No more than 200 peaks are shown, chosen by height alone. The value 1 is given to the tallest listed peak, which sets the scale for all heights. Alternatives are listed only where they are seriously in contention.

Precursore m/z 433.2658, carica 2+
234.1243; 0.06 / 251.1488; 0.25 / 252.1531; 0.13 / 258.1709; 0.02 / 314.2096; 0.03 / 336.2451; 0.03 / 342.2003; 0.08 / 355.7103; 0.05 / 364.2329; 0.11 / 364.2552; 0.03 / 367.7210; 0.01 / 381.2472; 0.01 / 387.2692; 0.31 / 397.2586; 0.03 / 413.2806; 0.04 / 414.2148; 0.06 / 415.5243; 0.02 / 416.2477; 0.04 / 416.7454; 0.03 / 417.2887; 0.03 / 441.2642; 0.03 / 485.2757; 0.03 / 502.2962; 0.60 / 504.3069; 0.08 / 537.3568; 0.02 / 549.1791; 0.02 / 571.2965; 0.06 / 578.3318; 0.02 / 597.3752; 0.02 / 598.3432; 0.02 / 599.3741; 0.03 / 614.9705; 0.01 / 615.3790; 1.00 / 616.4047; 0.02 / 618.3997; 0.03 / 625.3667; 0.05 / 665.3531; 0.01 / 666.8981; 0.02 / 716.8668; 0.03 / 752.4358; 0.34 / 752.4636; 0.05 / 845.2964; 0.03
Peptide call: HLIDVLR
Probability correct: 75%
Alternatives: LHIDVLR (20%)
The peaks leave doubt about the order of one residue pair.
Annotation for the leading candidate: b2 (251.15) | int(LID) (342.20) | b3 (364.23) | y3 (387.27) | y4 (502.30) | b5 (578.33) | y5-H2O (597.38) | y5 (615.38)

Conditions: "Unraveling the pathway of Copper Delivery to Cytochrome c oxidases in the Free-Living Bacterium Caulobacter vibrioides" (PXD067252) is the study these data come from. The sample under study is from Caulobacter vibrioides NA1000. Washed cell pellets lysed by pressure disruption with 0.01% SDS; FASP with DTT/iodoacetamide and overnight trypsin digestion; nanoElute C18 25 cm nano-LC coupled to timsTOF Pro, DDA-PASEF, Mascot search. Enzyme used for proteolysis: trypsin. The experiment used timsTOF Pro as its mass spectrometer.